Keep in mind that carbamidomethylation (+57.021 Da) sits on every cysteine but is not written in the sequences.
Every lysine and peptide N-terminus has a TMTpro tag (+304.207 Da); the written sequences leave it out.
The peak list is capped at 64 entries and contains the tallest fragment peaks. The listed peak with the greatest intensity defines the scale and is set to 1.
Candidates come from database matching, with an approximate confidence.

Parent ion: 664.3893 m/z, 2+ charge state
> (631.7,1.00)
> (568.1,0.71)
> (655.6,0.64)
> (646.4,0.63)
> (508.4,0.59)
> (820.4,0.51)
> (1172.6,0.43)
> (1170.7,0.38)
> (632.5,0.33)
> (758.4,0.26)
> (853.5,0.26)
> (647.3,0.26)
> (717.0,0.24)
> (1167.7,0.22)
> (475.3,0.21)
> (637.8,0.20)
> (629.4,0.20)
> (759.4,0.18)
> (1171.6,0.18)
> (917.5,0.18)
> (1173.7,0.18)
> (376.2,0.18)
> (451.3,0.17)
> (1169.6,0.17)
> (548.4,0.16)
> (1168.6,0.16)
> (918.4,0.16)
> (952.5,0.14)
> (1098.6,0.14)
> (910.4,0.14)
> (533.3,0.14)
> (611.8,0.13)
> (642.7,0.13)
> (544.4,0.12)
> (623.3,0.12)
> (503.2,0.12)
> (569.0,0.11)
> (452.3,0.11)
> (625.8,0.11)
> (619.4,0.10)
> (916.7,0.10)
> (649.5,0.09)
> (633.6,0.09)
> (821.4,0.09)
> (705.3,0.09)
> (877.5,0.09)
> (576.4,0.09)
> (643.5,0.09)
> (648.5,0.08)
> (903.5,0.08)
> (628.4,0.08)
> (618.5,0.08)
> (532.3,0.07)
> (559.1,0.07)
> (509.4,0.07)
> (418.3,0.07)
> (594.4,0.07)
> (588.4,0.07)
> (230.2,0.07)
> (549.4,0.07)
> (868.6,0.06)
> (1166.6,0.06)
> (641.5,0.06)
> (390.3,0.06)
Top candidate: AVTEDGK
Estimated probability: 0.99
PTMs: only the fixed ones
Elemental formula: C45[13C]14H100N10[15N]4O19
Error: +0.0 ppm
Share of listed intensity explained: 28%
Backbone bonds with an ion: 6 of 6
Source protein: Pre-mRNA-splicing factor ATP-dependent RNA helicase PRP16 (DHX38, Q92620)
Protein positions: 490-496
Taxon: Homo sapiens
Observed mass: 1326.764 Da
Stretches of unproven order: none
Peaks accounted for: 655.6 -> parent-H2O++ | 508.4 -> y2+ | 820.4 -> b5+ | 853.5 -> y5+ | 475.3 -> b2+ | 376.2 -> b1+ | 451.3 -> y1+ | 548.4 -> a3+ | 952.5 -> y6+ | 623.3 -> y3+ | 821.4 -> b5+ iso1 | 877.5 -> b6+ | 576.4 -> b3+ | 509.4 -> y2+ iso1 | 418.3 -> y5-H2O++

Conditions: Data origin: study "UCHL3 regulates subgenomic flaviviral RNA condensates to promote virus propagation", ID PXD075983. Species sampled: Homo sapiens. Recorded for this sample: strain: HEK293; material: streptavidin pulldown of cell lysate; extract: biotinylated proteins (BASU proximity labelling, streptavidin enrichment); mixed conditions: ZIKV sfRNA-BoxB or control RNA motif, Zika virus or mock infection. Proteolysis was carried out with trypsin. The mass spectrometer used was Q Exactive HF, with CID as the fragmentation method. MS2 resolution: low (0.5 m/z tolerance).